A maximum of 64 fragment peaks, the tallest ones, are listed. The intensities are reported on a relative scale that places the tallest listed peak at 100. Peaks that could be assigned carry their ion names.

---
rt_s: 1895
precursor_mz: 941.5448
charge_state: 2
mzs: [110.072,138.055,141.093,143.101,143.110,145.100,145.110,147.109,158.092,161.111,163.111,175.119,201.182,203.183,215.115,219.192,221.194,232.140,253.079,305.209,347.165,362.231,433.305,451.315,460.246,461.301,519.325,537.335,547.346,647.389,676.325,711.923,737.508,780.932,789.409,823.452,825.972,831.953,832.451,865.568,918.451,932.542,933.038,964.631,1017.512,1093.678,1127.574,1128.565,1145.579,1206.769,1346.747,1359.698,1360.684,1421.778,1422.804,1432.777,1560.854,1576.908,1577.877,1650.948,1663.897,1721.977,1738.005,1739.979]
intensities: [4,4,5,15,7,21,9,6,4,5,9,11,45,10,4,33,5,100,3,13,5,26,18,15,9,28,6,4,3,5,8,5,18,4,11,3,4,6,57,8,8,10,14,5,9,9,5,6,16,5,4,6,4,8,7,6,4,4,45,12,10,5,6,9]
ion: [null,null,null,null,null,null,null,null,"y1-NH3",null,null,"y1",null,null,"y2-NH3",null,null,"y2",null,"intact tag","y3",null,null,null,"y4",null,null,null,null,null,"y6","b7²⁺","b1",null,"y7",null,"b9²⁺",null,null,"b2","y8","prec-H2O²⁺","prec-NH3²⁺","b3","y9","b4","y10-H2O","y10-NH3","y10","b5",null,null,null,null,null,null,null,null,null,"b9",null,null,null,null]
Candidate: [+304.2054]-K[+304.2054]QVEISELDGR 0.99
PTMs: an iTRAQ 8-plex tag on the N-terminus and an iTRAQ 8-plex tag on K1
Elemental formula: C67[13C]14H140N22[15N]2O26
Mass error: -1.6 ppm
Bond coverage: 9 of 10
Organism: Penaeus vannamei
Order not fixed by the main ion series: S6-E7

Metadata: The biological source of the sample is Penaeus vannamei. The proteins were cleaved with trypsin. Spectrometer: Q Exactive HF.